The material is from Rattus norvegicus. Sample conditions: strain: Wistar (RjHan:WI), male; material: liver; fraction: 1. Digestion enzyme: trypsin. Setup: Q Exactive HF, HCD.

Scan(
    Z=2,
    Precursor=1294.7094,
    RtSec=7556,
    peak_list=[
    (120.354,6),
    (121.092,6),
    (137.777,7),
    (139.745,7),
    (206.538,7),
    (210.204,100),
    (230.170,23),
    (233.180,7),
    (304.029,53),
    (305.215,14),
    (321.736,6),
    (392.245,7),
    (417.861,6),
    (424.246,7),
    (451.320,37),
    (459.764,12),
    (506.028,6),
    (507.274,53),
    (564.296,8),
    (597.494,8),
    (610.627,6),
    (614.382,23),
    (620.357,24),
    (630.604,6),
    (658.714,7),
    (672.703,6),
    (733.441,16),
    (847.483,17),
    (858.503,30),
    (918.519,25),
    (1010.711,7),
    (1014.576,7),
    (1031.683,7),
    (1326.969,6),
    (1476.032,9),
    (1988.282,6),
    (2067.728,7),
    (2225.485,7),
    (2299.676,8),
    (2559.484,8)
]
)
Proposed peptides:
1) [TMTpro]-SDLLNALEEVIDNPFYK[TMTpro] [almost certain]
Chemical formula: C106[13C]14H188N22[15N]4O36
Mass error: +0.5 ppm
Cleavages seen: 9 of 16
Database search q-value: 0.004
Protein match: UDP-glucuronosyltransferase 2B15 (Ugt2b15, P36511)
Protein's organism: Rattus norvegicus
Residues whose order the peaks leave open: L7-N13, P14-F15
Interpreted peaks:
mz,ion
305.215,whole tag
392.245,b1
451.320,y1
507.274,b2
614.382,y2
620.357,b3
733.441,b4
847.483,b5
858.503,y4
918.519,b6
1014.576,b7-NH3